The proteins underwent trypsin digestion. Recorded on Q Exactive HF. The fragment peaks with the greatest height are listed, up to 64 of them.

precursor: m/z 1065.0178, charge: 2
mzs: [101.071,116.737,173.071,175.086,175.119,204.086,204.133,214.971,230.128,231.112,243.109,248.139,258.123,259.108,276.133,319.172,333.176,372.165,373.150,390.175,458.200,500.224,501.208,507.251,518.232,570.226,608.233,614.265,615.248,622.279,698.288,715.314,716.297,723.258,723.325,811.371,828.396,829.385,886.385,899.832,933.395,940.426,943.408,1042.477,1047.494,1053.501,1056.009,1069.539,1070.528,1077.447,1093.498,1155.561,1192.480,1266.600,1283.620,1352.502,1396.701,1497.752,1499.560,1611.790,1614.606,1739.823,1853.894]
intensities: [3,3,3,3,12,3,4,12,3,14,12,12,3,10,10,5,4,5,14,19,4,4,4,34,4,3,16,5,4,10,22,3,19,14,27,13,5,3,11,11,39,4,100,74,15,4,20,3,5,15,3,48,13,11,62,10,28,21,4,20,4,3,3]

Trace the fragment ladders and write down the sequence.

Precursor neutral mass is 2128.021 Da (m/z 1065.0178, charge state 2+).

y fragments, read from the C-terminus, starting with one water and one proton (19.018):
y1 175.119: +156.101 = R
y3 319.172: +144.053 = tentatively G + S, order unknown
y5 507.251: +188.079 = tentatively G + M, or S + T, order unknown
y6 622.279: +115.028 = D
y7 723.325: +101.046 = T
y8 886.385: +163.060 = Y
y9 943.408: +57.023 = G
y10 1042.477: +99.069 = V
y11 1155.561: +113.084 = L/I
y12 1283.620: +128.059 = Q
y13 1396.701: +113.081 = L/I
y14 1497.752: +101.051 = T
y15 1611.790: +114.038 = N
y17 1853.894: +242.104 = tentatively N + Q, order unknown
From the last y ion to the intact peptide (MH+): 275.13 = tentatively F + Q, or K + M(+15.99), order unknown

b ions read from the N-terminal end; the starting point is a proton (1.007):
b2 276.133: +275.126 = tentatively F + Q, or K + M(+15.99), order unknown
b3 390.175: +114.042 = N
b4 518.232: +128.057 = Q

Together the steps give [275.126 Da]NQNTLQLVGYTD[188.079 Da][144.053 Da]R, with each open stretch written as its mass. L stands for leucine or isoleucine, which have the same mass.

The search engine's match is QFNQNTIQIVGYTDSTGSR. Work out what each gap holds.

Gap 275.126 -> QF (275.127)
Gap 188.079 -> ST (188.080)
Gap 144.053 -> GS (144.053)
Total: 2128.019 Da calculated, 2128.021 Da from the precursor.

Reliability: 99%
Labelled peaks:
101.07	a(1)
175.12	y(1)
243.11	int(NQ)
248.14	a(2)
258.12	b(2)-H2O
259.11	b(2)-NH3
276.13	b(2)
319.17	y(3)
372.17	b(3)-H2O
373.15	b(3)-NH3
390.18	b(3)
458.20	int(NQNT)
500.22	b(4)-H2O
501.21	b(4)-NH3
507.25	y(5)
518.23	b(4)
614.27	b(5)-H2O
615.25	b(5)-NH3
622.28	y(6)
715.31	b(6)-H2O
716.30	b(6)-NH3
723.33	y(7)
828.40	b(7)-H2O
829.39	b(7)-NH3
886.39	y(8)
943.41	y(9)
1042.48	y(10)
1056.01	prec-H2O++
1069.54	b(9)-H2O
1070.53	b(9)-NH3
1155.56	y(11)
1266.60	y(12)-NH3
1283.62	y(12)
1396.70	y(13)
1497.75	y(14)
1611.79	y(15)
1853.89	y(17)